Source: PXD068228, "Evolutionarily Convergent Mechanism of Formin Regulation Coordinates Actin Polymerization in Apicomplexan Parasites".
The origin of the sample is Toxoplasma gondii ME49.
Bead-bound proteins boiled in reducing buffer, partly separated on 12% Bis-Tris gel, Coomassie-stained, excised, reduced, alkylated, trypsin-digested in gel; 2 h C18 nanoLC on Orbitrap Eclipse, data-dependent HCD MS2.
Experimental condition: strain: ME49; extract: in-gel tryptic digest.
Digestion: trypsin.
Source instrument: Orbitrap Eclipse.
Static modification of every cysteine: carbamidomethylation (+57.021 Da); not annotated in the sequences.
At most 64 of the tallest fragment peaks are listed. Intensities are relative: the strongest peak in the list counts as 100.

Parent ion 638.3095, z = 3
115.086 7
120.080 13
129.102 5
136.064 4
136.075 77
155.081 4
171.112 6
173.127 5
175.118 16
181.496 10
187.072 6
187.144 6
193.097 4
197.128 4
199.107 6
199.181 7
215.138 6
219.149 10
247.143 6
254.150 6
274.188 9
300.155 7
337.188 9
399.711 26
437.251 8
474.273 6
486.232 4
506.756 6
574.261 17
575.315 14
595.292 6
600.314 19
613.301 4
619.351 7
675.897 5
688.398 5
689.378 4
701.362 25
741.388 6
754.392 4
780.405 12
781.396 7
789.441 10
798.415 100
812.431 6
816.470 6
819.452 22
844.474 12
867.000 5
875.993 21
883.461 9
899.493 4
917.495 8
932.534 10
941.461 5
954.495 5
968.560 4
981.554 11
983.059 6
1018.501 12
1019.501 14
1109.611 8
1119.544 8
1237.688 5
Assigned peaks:
136.075,immonium Y
171.112,int(GI)
175.118,y1+
187.072,b2+
199.107,int(PT)
274.188,y2+
300.155,b3+
399.711,y6++
437.251,y3+
595.292,y15+++
600.314,y4+
613.301,b6-H2O+
701.362,y5+
780.405,y6-H2O+
798.415,y6+
1018.501,y8+
1019.501,y8+ 13C
1119.544,y9+
Putative IDs: {"EGIMSLYTGYPTYYVR": 0.99}
PTMs: none
Formula: C89H129N19O26S
Theoretical neutral mass: 1911.9077 Da
Explained intensity: 51%
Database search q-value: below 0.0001
From protein: 2-oxoglutarate/malate translocase OMT (OMT, A0A125YNC4)
Measured neutral mass: 1911.907 Da
Order taken from the database: M4-Y7, G9-Y10
Another precursor seems to contribute: AAVVRAEGEAEAATLISEAIKQHGTGLIEVR (5+), giving b9+ 883.461, b10+ 954.495, y9+ 981.554, y10+ 1109.611